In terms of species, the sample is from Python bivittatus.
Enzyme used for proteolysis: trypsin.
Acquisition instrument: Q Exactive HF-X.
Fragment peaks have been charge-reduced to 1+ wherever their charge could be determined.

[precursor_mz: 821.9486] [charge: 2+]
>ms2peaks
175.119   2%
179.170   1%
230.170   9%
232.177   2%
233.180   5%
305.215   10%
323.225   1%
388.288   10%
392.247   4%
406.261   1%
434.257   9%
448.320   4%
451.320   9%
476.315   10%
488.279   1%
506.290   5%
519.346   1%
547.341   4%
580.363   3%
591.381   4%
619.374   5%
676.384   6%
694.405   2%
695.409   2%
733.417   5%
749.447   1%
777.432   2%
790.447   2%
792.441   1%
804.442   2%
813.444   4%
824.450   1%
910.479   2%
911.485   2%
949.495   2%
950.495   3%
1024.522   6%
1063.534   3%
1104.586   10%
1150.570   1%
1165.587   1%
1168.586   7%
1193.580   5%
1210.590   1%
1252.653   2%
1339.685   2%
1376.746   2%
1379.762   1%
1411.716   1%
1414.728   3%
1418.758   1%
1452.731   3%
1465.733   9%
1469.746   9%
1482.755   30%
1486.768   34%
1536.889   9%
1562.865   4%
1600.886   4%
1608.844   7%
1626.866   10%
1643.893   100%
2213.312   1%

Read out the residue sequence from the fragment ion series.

The precursor ion (m/z 821.9486, charge 2+) has a neutral mass of 1641.883 Da.

y ladder, read from the C-terminal end, beginning with water plus a proton (19.018):
y1 451.320: +432.302 = K(+304.21)
y2 580.363: +129.043 = E
y3 694.405: +114.042 = N
y5 910.479: +216.074 = a gap (could be D + T, or E + S, in either order)
y6 1024.522: +114.043 = N
MH+ minus the last y ion: 618.37 = a stretch that the mass alone does not identify

b series, N-terminal residue first, counted from a proton (1.007):
b1 392.247: +391.240 = S with the terminal +304.21
b2 506.290: +114.043 = N
b3 619.374: +113.084 = L/I
b4 733.417: +114.043 = N
b6 949.495: +216.078 = a gap (could be D + T, or E + S, in either order)
b7 1063.534: +114.039 = N
How far from the last b ion to MH+ minus water? 561.35 = a gap (could be E + K(+304.21), in either order)

Result: [TMTpro]-SNLN[216.078 Da]NEK[TMTpro], incomplete where a mass is shown. Mass does not tell L from I, so L stands for either.

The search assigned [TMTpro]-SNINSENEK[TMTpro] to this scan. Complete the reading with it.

- SE: calculated 216.075, observed 216.078
Total: 1641.882 Da calculated, 1641.883 Da from the precursor.

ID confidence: 0.99
Assigned peaks: 451.32 is y1 | 580.36 is y2 | 694.41 is y3 | 910.48 is y5 | 1024.52 is y6 | 392.25 is b1 | 506.29 is b2 | 619.37 is b3 | 733.42 is b4 | 949.50 is b6 | 1063.53 is b7 | 488.28 is b2-H2O | 591.38 is a3 | 305.22 is cleaved tag | 911.49 is y5 M+1